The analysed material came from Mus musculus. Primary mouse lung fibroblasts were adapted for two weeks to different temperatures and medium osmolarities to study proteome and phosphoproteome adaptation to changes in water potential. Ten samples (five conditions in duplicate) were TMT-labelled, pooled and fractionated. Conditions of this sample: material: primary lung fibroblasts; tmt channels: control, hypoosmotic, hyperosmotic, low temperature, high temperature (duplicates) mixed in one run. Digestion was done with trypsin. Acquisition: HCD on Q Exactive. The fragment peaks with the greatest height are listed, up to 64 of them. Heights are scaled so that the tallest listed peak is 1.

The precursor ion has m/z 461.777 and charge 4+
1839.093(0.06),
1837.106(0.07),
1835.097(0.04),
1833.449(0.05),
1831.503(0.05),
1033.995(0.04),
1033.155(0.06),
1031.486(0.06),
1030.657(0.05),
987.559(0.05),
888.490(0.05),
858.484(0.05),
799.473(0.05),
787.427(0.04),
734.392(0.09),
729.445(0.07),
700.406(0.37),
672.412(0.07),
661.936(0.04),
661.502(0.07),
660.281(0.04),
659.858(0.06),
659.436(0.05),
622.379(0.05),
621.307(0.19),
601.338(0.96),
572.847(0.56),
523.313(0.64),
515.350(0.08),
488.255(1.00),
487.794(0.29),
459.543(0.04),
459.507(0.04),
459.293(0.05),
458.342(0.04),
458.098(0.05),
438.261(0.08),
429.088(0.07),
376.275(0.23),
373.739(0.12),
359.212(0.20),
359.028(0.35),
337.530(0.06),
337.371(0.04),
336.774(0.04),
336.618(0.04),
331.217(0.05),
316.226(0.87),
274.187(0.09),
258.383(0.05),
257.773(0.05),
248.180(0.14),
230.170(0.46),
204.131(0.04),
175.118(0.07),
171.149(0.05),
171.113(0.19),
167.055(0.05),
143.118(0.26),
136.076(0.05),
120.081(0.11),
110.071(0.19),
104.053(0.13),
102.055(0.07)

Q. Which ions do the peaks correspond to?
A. 376.275 is y1, 316.226 is y3^2+, 373.739 is y4^2+, 438.261 is y5^2+, 487.794 is y6^2+, 523.313 is y7^2+, 572.847 is y8^2+, 622.379 is y9^2+, 359.212 is b1, 488.255 is b2, 601.338 is b3, 700.406 is b4, 799.473 is b5, 515.350 is y2-NH3, 729.445 is y4-NH3, 858.484 is y5-NH3, 331.217 is a1, 672.412 is a4, 143.118 is VA-CO internal, 171.113 is VA internal, 102.055 is E immonium, 230.170 is whole tag

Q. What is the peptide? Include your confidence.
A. (+229.16)-EELVVAVEDVRK(+229.16)
Match probability: 99%

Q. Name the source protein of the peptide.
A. Catenin alpha-1 (Ctnna1, P26231), residues 88 to 99.

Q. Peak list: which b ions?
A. b1, b2, b3, b4 and b5.